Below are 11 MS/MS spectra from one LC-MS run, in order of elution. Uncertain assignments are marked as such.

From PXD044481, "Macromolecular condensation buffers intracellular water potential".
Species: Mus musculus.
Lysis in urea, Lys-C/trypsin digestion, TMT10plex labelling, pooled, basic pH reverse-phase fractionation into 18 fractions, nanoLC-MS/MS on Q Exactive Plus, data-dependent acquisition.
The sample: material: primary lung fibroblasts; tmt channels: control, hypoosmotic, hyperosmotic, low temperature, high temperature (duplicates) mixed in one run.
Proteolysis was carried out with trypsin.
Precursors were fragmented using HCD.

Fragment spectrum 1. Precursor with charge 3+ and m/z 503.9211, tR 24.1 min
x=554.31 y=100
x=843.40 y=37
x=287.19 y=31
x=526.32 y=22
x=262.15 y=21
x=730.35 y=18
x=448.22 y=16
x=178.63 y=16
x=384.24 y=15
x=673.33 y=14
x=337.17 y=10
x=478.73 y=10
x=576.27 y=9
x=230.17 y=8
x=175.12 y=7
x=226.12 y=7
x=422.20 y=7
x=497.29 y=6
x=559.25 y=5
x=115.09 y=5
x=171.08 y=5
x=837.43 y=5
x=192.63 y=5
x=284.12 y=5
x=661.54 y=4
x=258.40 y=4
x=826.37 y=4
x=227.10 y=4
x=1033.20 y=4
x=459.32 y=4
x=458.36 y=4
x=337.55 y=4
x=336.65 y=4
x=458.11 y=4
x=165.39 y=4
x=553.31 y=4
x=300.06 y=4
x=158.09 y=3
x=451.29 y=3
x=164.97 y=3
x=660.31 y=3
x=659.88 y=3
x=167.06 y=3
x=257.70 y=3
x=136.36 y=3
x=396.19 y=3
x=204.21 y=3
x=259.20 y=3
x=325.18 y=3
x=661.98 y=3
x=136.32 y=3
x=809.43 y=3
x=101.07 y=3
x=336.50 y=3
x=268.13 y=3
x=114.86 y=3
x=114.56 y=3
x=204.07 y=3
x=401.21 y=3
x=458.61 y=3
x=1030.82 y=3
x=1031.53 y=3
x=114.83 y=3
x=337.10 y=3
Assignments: 175.12 [y1], 262.15 [y2], 448.22 [y4], 576.27 [y5], 673.33 [y6], 337.17 [y6(2+)], 730.35 [y7], 843.40 [y8], 422.20 [y8(2+)], 478.73 [y9(2+)], 287.19 [b1], 384.24 [b2], 497.29 [b3], 554.31 [b4], 837.43 [b7], 158.09 [y1-NH3], 559.25 [y5-NH3], 826.37 [y8-NH3], 259.20 [a1], 526.32 [a4], 809.43 [a7], 171.08 [P[Oxidation]G internal], 226.12 [PQ internal], 227.10 [P[Oxidation]P[Oxidation] internal], 268.13 [PP[Oxidation]G internal], 284.12 [P[Oxidation]GP[Oxidation] internal], 396.19 [P[Oxidation]GPQ internal], 101.07 [imm Q], 230.17 [tag ion]
Putative IDs: {"[TMT6plex]-GPP[Oxidation]GP[Oxidation]P[Oxidation]GPQGESR": "90%"}
PTMs: a TMT 6/10/11-plex tag on the N-terminus, oxidation on P3, oxidation on P5 and oxidation on P6
Calculated monoisotopic mass: 1508.7422 Da
Source protein: Collagen alpha-1(XII) chain (Col12a1, Q60847)
Protein positions: 3000-3012
Measured neutral mass: 1508.741 Da

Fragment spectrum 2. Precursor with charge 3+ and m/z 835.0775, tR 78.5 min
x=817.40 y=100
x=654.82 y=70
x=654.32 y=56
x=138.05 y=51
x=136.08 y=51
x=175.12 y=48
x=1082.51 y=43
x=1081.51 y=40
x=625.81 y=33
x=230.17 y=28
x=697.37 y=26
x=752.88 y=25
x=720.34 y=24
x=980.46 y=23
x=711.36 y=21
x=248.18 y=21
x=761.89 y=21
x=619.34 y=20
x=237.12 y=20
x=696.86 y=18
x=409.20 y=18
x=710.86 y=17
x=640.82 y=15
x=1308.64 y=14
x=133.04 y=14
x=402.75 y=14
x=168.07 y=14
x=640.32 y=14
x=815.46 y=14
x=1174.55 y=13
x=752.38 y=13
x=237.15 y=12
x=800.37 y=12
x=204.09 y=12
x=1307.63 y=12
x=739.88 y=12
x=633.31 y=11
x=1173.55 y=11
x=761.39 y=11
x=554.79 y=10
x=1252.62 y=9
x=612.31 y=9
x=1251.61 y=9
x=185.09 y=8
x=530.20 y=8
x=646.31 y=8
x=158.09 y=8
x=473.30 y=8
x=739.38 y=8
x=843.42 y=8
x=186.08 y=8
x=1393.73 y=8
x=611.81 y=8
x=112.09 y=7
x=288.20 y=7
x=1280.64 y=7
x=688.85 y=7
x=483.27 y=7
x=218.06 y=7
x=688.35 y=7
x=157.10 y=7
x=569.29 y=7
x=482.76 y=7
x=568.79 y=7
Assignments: 175.12 [y1], 288.20 [y2], 633.31 [y5], 720.34 [y6], 817.40 [y7], 409.20 [y7(2+)], 980.46 [y8], 1081.51 [y9], 1251.61 [y11], 473.30 [b2], 237.15 [b2(2+)], 568.79 [b8(2+)], 625.81 [b9(2+)], 1307.63 [b10], 654.32 [b10(2+)], 710.86 [b11(2+)], 761.39 [b12(2+)], 158.09 [y1-NH3], 800.37 [y7-NH3], 619.34 [b3-NH3], 815.46 [b5-NH3], 752.38 [b12-H2O(2+)], 157.10 [PS-CO internal], 185.09 [PS internal], 218.06 [C[Carbamidomethyl]G internal], 530.20 [PSGC[Carbamidomethyl]Q internal], 112.09 [imm R-NH3], 133.04 [imm C(cam)], 136.08 [imm Y], 230.17 [tag ion], 569.29 [b8(2+) M+1], 654.82 [b10(2+) M+1], 711.36 [b11(2+) M+1], 752.88 [b12-H2O(2+) M+1], 761.89 [b12(2+) M+1], 1082.51 [y9 M+1], 1252.62 [y11 M+1], 1308.64 [b10 M+1]
Putative IDs: {"[TMT6plex]-SRYPVC[Carbamidomethyl]GSNGITYPSGC[Carbamidomethyl]QLR picked at isotope +2": "99%"}
PTMs: a TMT 6/10/11-plex tag on the N-terminus, carbamidomethylation on C6 and carbamidomethylation on C17
Calculated monoisotopic mass: 2500.2154 Da
Source protein: Insulin-like growth factor-binding protein 7 (Igfbp7, Q61581)
Protein positions: 114-133
Measured neutral mass: 2502.211 Da (M+2 peak)

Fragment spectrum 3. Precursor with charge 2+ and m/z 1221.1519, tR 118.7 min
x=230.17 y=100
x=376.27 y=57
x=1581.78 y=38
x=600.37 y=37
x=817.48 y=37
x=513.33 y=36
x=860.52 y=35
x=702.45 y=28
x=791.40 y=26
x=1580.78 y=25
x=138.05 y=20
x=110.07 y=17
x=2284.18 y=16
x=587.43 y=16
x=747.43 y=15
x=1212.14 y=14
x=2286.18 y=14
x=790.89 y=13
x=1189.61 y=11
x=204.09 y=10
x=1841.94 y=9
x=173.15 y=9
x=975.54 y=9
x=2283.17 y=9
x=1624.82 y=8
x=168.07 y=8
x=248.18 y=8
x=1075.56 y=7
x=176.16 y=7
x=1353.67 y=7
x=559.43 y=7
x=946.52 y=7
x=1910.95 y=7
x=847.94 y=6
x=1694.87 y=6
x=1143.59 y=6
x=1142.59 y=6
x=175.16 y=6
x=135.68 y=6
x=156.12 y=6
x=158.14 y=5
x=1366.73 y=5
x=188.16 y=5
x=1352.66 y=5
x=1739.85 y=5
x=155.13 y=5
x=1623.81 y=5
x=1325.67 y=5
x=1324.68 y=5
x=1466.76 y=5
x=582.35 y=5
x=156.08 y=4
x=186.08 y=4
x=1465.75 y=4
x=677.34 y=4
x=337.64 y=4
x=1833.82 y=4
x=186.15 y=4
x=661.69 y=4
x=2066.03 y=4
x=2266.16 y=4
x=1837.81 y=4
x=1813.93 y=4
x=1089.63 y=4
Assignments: 376.27 [y1], 513.33 [y2], 600.37 [y3], 747.43 [y4], 860.52 [y5], 975.54 [y6], 1623.81 [y11], 587.43 [b1], 702.45 [b2], 817.48 [b3], 946.52 [b4], 1075.56 [b5], 1189.61 [b6], 1352.66 [b7], 1465.75 [b8], 1580.78 [b9], 790.89 [b9(2+)], 582.35 [y3-H2O], 1910.95 [b12-NH3], 559.43 [a1], 1324.68 [a7], 1212.14 [precursor-NH3(2+)], 110.07 [imm H], 230.17 [tag ion], 791.40 [b9(2+) M+1], 1325.67 [a7 M+1], 1353.67 [b7 M+1], 1466.76 [b8 M+1], 1581.78 [b9 M+1], 1624.82 [y11 M+1]
Putative IDs: {"[TMT6plex]-K[TMT6plex]DDEENYLDLFSHK[TMT6plex] picked at isotope +1": "99%"}
PTMs: a TMT 6/10/11-plex tag on the N-terminus, a TMT 6/10/11-plex tag on K1 and a TMT 6/10/11-plex tag on K14
Calculated monoisotopic mass: 2439.2890 Da
Source protein: KH domain-containing, RNA-binding, signal transduction-associated protein 1 (Khdrbs1, Q60749)
Protein positions: 139-152
Measured neutral mass: 2440.289 Da (M+1 peak)

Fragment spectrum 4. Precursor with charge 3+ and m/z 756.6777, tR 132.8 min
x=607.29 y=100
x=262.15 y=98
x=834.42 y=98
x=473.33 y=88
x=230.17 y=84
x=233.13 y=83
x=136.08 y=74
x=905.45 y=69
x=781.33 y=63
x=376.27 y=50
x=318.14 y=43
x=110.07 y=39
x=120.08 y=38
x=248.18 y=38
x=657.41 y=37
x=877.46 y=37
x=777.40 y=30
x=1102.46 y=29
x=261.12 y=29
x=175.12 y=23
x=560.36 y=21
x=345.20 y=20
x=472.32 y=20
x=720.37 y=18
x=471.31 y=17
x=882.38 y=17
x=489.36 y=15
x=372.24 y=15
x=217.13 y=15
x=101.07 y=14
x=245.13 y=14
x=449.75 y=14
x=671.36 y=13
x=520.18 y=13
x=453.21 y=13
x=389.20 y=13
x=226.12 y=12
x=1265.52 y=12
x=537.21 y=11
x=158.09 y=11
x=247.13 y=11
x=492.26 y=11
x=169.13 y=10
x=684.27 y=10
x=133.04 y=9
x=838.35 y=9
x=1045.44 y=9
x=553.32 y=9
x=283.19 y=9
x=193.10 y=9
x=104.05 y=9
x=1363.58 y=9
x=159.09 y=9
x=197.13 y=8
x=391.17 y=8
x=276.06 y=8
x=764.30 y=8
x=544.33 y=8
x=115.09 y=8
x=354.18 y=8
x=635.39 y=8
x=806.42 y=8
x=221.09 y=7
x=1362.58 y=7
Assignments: 175.12 [y1], 262.15 [y2], 537.21 [y4], 684.27 [y5], 781.33 [y6], 391.17 [y6(2+)], 882.38 [y7], 1045.44 [y8], 1102.46 [y9], 1265.52 [y10], 1362.58 [y11], 345.20 [b1], 492.26 [b2], 607.29 [b3], 720.37 [b4], 777.40 [b5], 834.42 [b6], 905.45 [b7], 158.09 [y1-NH3], 245.13 [y2-NH3], 520.18 [y4-NH3], 764.30 [y6-NH3], 877.46 [a7], 193.10 [YG-CO internal], 221.09 [YG internal], 226.12 [GAP internal], 233.13 [PY-CO internal], 261.12 [PY internal], 276.06 [C[Carbamidomethyl]D internal], 318.14 [PYG internal], 120.08 [imm F], 133.04 [imm C(cam)], 136.08 [imm Y], 230.17 [tag ion], 1363.58 [y11 M+1]
Putative IDs: {"[TMT6plex]-DFDLGGAPYGYTPFC[Carbamidomethyl]DSR picked at isotope +1": "99%"}
PTMs: a TMT 6/10/11-plex tag on the N-terminus and carbamidomethylation on C15
Calculated monoisotopic mass: 2266.0204 Da
Source protein: UDP-glucose:glycoprotein glucosyltransferase 1 (Uggt2, E9Q4X2)
Protein positions: 1335-1352
Measured neutral mass: 2267.011 Da (M+1 peak)

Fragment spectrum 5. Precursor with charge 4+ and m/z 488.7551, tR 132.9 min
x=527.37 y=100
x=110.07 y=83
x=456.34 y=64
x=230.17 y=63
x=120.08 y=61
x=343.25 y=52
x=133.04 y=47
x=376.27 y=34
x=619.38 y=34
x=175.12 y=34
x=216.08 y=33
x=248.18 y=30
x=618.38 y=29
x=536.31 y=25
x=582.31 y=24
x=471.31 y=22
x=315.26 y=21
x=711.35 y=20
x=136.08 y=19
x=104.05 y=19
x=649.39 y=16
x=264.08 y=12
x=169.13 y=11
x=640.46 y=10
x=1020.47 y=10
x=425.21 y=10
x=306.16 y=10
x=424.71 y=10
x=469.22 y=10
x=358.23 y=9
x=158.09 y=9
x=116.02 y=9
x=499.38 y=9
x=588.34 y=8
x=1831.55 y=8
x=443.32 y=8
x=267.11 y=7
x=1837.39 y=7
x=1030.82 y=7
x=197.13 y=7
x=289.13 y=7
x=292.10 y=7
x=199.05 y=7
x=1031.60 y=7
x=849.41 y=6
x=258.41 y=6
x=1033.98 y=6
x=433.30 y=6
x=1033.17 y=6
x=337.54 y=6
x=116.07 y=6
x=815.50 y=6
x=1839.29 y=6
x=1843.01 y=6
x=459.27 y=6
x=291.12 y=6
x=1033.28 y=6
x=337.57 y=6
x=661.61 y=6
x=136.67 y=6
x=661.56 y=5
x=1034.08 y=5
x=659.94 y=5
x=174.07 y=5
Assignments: 175.12 [y1], 306.16 [y2], 469.22 [y3], 582.31 [y4], 711.35 [y5], 424.71 [y6(2+)], 343.25 [b1], 456.34 [b2], 527.37 [b3], 640.46 [b4], 158.09 [y1-NH3], 289.13 [y2-NH3], 315.26 [a1], 499.38 [a3], 267.11 [HE internal], 104.05 [imm M], 110.07 [imm H], 133.04 [imm C(cam)], 136.08 [imm Y], 230.17 [tag ion], 425.21 [y6(2+) M+1]
Putative IDs: {"[TMT6plex]-ILALC[Carbamidomethyl]MGNHELYMR picked at isotope +2": "95%"}
PTMs: a TMT 6/10/11-plex tag on the N-terminus and carbamidomethylation on C5
Calculated monoisotopic mass: 1948.9888 Da
Measured neutral mass: 1950.991 Da (M+2 peak)

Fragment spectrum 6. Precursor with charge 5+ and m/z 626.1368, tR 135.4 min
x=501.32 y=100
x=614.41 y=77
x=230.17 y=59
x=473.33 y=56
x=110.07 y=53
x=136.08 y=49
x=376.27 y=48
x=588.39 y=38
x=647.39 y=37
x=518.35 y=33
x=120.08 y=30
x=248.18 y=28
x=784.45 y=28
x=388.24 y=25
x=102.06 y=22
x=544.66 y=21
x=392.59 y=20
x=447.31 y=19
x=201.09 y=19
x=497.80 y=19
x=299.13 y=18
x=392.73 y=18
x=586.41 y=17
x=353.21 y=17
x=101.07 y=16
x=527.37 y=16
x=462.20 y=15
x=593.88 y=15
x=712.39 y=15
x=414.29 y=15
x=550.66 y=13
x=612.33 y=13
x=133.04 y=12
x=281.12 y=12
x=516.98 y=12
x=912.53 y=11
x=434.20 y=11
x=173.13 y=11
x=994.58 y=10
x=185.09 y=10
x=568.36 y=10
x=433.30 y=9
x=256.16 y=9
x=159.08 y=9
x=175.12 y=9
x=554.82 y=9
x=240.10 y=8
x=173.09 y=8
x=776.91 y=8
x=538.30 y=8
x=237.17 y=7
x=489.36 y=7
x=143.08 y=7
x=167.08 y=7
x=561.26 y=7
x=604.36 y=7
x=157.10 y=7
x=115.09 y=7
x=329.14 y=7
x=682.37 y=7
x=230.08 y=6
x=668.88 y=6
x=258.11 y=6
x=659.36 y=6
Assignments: 376.27 [y1], 447.31 [y2], 518.35 [y3], 647.39 [y4], 784.45 [y5], 392.73 [y5(2+)], 994.58 [y7], 497.80 [y7(2+)], 554.82 [y8(2+)], 612.33 [y9(2+)], 668.88 [y10(2+)], 712.39 [y11(2+)], 776.91 [y12(2+)], 388.24 [b2], 501.32 [b3], 614.41 [b4], 912.53 [b7], 473.33 [a3], 586.41 [a4], 115.09 [AA-CO internal], 143.08 [AA internal], 157.10 [PS-CO internal], 167.08 [PS-H2O internal], 173.09 [AE-CO internal], 185.09 [PS internal], 201.09 [AE internal], 230.08 [DN internal], 240.10 [EQ-H2O internal], 258.11 [EQ internal], 281.12 [PSN-H2O internal], 299.13 [PSN internal], 329.14 [AEQ internal], 462.20 [PSNY internal], 561.26 [PSNYV internal], 101.07 [imm Q], 102.06 [imm E], 110.07 [imm H], 136.08 [imm Y], 230.17 [tag ion]
Putative IDs: {"[TMT6plex]-TGLIPSNYVAEQAESIDNPLHEAAK[TMT6plex] picked at isotope +1": "98%"}
PTMs: a TMT 6/10/11-plex tag on the N-terminus and a TMT 6/10/11-plex tag on K25
Calculated monoisotopic mass: 3124.6446 Da
Source protein: Osteoclast-stimulating factor 1 (Ostf1, Q62422)
Protein positions: 58-82
Measured neutral mass: 3125.648 Da (M+1 peak)

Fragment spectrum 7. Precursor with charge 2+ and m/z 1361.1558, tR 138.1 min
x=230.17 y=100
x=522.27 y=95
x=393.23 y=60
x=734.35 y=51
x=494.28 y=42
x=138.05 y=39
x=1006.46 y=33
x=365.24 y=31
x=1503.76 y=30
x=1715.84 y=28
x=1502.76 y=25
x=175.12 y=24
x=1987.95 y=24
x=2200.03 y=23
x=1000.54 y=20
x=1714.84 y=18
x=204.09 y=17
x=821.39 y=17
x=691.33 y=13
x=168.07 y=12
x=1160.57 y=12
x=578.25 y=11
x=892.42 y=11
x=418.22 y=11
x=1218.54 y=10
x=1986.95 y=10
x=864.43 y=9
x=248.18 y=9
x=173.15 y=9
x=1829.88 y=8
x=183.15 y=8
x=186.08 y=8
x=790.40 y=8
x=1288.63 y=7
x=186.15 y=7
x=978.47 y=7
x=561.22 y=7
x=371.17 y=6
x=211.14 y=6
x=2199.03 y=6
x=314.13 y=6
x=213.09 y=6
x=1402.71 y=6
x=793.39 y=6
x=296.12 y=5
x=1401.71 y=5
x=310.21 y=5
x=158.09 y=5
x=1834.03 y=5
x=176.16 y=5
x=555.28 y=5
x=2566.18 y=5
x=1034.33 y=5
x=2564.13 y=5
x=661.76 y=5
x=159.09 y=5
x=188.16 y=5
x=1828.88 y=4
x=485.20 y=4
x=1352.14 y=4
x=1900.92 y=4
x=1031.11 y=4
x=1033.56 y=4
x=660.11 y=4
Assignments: 175.12 [y1], 418.22 [y3], 578.25 [y4], 691.33 [y5], 790.40 [y6], 1000.54 [y8], 1160.57 [y9], 1288.63 [y10], 1401.71 [y11], 1502.76 [y12], 1714.84 [y14], 1828.88 [y15], 1986.95 [y17], 2199.03 [y19], 393.23 [b1], 522.27 [b2], 734.35 [b4], 821.39 [b5], 892.42 [b6], 1006.46 [b7], 1218.54 [b9], 158.09 [y1-NH3], 561.22 [y4-NH3], 365.24 [a1], 494.28 [a2], 793.39 [a5], 864.43 [a6], 978.47 [a7], 1352.14 [precursor-NH3(2+)], 183.15 [PI-CO internal], 211.14 [PI internal], 213.09 [PD internal], 296.12 [PDT-H2O internal], 310.21 [PIV internal], 314.13 [PDT internal], 371.17 [C[Carbamidomethyl]PI internal], 485.20 [PDSAN internal], 555.28 [PDTLQ internal], 159.09 [imm W], 230.17 [tag ion], 1402.71 [y11 M+1], 1503.76 [y12 M+1], 1715.84 [y14 M+1], 1829.88 [y15 M+1], 1987.95 [y17 M+1], 2200.03 [y19 M+1]
Putative IDs: {"[TMT6plex]-YEPDSANPDTLQC[Carbamidomethyl]PIVLC[Carbamidomethyl]GWR picked at isotope +1": "99%"}
PTMs: a TMT 6/10/11-plex tag on the N-terminus, carbamidomethylation on C13 and carbamidomethylation on C18
Calculated monoisotopic mass: 2719.2937 Da
Source protein: RNA cytosine C(5)-methyltransferase NSUN2 (Nsun2, Q1HFZ0)
Protein positions: 660-680
Measured neutral mass: 2720.297 Da (M+1 peak)

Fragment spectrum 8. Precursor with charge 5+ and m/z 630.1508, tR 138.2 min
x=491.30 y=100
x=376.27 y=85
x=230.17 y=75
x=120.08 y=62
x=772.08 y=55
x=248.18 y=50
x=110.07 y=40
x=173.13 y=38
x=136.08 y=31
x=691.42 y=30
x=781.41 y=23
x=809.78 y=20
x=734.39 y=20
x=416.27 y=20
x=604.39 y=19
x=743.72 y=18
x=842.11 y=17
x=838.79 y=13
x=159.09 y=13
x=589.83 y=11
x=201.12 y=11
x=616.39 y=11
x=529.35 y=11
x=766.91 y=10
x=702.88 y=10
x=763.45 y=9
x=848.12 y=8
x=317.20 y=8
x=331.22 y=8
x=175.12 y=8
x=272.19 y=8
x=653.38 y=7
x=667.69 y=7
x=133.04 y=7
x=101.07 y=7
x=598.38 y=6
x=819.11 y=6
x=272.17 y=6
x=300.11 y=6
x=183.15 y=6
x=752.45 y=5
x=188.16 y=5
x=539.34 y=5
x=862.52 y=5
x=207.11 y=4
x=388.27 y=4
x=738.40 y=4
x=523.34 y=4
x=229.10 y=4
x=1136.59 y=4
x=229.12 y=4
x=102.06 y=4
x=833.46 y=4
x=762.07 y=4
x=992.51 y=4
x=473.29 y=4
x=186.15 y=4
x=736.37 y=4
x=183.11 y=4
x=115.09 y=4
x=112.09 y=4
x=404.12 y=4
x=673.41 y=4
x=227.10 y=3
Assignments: 376.27 [y1], 491.30 [y2], 604.39 [y3], 691.42 [y4], 762.07 [y18(3+)], 317.20 [b1], 416.27 [b2], 529.35 [b3], 616.39 [b4], 763.45 [b5], 862.52 [b6], 589.83 [b8(2+)], 702.88 [b10(2+)], 738.40 [b11(2+)], 766.91 [b12(2+)], 667.69 [b16(3+)], 743.72 [b18(3+)], 781.41 [b19(3+)], 819.11 [b20(3+)], 848.12 [b21(3+)], 473.29 [y2-H2O], 673.41 [y4-H2O], 598.38 [b4-H2O], 992.51 [b16-NH3(2+)], 388.27 [a2], 173.13 [IS-CO internal], 183.11 [IS-H2O internal], 201.12 [IS internal], 227.10 [PE internal], 229.10 [PM internal], 229.12 [LD internal], 102.06 [imm E], 112.09 [imm R-NH3], 120.08 [imm F], 133.04 [imm C(cam)], 230.17 [tag ion]
Putative IDs: {"[TMT6plex]-SVISFVC[Carbamidomethyl]RPEAGPTNRPMLISLDK[TMT6plex] picked at isotope +1": "98%"}
PTMs: a TMT 6/10/11-plex tag on the N-terminus, carbamidomethylation on C7 and a TMT 6/10/11-plex tag on K24
Calculated monoisotopic mass: 3144.7193 Da
Source protein: Cation-independent mannose-6-phosphate receptor (Igf2r, Q07113)
Protein positions: 1601-1624
Measured neutral mass: 3145.718 Da (M+1 peak)

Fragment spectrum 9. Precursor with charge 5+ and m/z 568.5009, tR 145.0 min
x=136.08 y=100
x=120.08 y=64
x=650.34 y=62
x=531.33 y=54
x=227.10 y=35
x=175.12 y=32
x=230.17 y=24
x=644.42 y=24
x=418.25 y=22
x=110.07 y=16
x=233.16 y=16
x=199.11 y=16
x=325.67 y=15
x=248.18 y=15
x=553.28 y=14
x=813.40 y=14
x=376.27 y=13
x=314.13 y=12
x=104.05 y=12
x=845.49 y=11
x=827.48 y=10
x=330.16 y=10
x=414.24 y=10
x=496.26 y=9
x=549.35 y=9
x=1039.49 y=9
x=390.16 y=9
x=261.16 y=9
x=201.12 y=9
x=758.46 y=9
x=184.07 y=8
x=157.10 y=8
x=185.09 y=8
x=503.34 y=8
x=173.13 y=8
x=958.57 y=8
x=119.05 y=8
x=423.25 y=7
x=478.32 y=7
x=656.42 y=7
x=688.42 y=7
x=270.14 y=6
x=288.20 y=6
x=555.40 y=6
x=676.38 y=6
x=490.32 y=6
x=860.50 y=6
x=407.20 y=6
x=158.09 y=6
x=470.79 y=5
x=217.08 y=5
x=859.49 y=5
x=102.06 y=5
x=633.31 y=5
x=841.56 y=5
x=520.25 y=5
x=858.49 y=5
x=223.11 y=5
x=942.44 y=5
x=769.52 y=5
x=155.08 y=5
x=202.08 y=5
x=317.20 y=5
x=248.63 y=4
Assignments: 175.12 [y1], 496.26 [y4], 248.63 [y4(2+)], 553.28 [y5], 650.34 [y6], 325.67 [y6(2+)], 813.40 [y7], 407.20 [y7(2+)], 942.44 [y8], 1039.49 [y9], 520.25 [y9(2+)], 317.20 [b1], 418.25 [b2], 531.33 [b3], 644.42 [b4], 758.46 [b5], 845.49 [b6], 958.57 [b7], 158.09 [y1-NH3], 633.31 [y6-NH3], 827.48 [b6-H2O], 503.34 [a3], 155.08 [PG internal], 157.10 [SP-CO internal], 173.13 [SL-CO internal], 184.07 [NS-H2O internal], 185.09 [SP internal], 199.11 [PE-CO internal], 201.12 [SL internal], 202.08 [NS internal], 217.08 [TD internal], 227.10 [PE internal], 233.16 [LF-CO internal], 261.16 [LF internal], 314.13 [SPE internal], 330.16 [LTD internal], 390.16 [PEY internal], 102.06 [imm E], 110.07 [imm H], 120.08 [imm F], 136.08 [imm Y], 230.17 [tag ion]
Putative IDs: {"[TMT6plex]-STLINSLFLTDLYSPEYPGPSHR picked at isotope +2": "99%"}
PTMs: a TMT 6/10/11-plex tag on the N-terminus
Calculated monoisotopic mass: 2835.4646 Da
Source protein: Septin-7 (Septin7, O55131)
Protein positions: 63-85
Measured neutral mass: 2837.468 Da (M+2 peak)

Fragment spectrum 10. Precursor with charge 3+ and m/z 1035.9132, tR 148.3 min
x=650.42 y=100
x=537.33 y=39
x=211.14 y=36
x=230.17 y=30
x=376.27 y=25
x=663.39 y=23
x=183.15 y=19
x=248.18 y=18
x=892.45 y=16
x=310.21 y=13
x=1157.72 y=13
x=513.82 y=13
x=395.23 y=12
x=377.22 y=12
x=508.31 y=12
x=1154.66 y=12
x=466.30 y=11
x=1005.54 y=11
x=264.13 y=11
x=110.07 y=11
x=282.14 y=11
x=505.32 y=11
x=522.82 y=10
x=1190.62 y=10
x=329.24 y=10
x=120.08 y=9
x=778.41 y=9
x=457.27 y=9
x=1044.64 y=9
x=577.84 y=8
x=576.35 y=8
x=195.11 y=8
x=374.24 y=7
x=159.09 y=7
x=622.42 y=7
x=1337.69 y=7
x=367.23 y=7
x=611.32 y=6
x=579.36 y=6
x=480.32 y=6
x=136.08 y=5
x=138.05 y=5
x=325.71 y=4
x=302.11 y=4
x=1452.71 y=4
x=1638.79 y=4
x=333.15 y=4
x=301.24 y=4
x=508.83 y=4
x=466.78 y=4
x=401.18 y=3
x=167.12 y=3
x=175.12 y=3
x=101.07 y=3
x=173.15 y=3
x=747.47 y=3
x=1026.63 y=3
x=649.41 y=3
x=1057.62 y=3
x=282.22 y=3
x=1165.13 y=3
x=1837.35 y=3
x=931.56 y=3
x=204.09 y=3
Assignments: 376.27 [y1], 505.32 [y2], 576.35 [y3], 663.39 [y4], 778.41 [y5], 892.45 [y6], 1005.54 [y7], 1190.62 [y9], 1337.69 [y10], 1452.71 [y11], 1638.79 [y12], 329.24 [b1], 466.30 [b2], 537.33 [b3], 650.42 [b4], 325.71 [b4(2+)], 747.47 [b5], 374.24 [b5(2+)], 931.56 [b7], 1044.64 [b8], 522.82 [b8(2+)], 1157.72 [b9], 579.36 [b9(2+)], 457.27 [b7-H2O(2+)], 1026.63 [b8-H2O], 513.82 [b8-H2O(2+)], 301.24 [a1], 622.42 [a4], 167.12 [PP-CO internal], 183.15 [LP-CO internal], 195.11 [PP internal], 211.14 [LP internal], 264.13 [PPS-H2O internal], 282.14 [PPS internal], 302.11 [WD internal], 310.21 [PLV internal], 333.15 [FGQ internal], 395.23 [LPPS internal], 401.18 [VWD internal], 508.31 [PPSLI internal], 611.32 [PLVWD internal], 101.07 [imm Q], 110.07 [imm H], 120.08 [imm F], 159.09 [imm W], 230.17 [tag ion]
Putative IDs: {"[TMT6plex]-VHALPPSLIPLVWDFGQLNDSAEK[TMT6plex] picked at isotope +1": "99%"}
PTMs: a TMT 6/10/11-plex tag on the N-terminus and a TMT 6/10/11-plex tag on K24
Calculated monoisotopic mass: 3103.7112 Da
Source protein: E3 ubiquitin-protein ligase RNF213 (Rnf213, E9Q555)
Protein positions: 2529-2552
Measured neutral mass: 3104.718 Da (M+1 peak)

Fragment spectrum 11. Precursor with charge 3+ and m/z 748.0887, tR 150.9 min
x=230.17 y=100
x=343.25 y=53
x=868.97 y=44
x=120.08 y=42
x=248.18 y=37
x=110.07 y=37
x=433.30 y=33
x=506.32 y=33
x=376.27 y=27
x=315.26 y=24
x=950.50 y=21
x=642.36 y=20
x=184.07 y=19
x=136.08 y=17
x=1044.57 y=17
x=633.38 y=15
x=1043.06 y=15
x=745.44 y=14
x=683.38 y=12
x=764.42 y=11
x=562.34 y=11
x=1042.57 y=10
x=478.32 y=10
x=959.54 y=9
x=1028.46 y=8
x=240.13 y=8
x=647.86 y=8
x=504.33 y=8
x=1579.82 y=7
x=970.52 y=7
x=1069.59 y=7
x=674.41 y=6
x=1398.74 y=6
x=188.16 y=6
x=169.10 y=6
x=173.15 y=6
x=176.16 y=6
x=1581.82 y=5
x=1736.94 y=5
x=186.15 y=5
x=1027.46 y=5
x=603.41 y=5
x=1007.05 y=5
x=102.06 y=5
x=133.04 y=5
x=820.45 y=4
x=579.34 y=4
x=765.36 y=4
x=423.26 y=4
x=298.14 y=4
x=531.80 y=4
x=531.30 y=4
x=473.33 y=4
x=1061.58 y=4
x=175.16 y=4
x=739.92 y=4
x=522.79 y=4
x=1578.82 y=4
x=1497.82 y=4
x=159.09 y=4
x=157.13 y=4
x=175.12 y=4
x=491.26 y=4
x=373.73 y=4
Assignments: nothing assigned
Putative IDs: unassigned
Measured neutral mass: 2241.244 Da